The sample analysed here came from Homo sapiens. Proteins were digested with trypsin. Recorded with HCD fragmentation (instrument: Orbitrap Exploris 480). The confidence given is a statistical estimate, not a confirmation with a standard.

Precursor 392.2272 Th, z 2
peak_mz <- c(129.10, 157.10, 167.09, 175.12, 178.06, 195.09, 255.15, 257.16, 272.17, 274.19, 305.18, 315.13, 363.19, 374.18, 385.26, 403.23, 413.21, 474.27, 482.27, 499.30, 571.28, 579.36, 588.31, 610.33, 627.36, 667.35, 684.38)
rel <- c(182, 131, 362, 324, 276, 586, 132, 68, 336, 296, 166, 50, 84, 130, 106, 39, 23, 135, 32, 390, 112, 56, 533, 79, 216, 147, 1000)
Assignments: y6 684.38; y4 499.30; y2 272.17; y1 175.12; y5 627.36; a2 129.10; y6-NH3 667.35; y2-NH3 255.15; b2 157.10; y3 385.26; y5-NH3 610.33; a3 257.16; y4-NH3 482.27; int GQNL 413.21
Proposed sequence: VGQNLPR
ID confidence: very high, 99%
PTMs: none; Formula: C33H58N12O10; Precursor mass error: -0.0 ppm; Explained intensity: 53%; Bond coverage: 6 of 6; Source protein: Protein AAR2 homolog (AAR2, Q9Y312); Residues: 174-180; Protein's organism: Homo sapiens; Neutral mass: 782.440 Da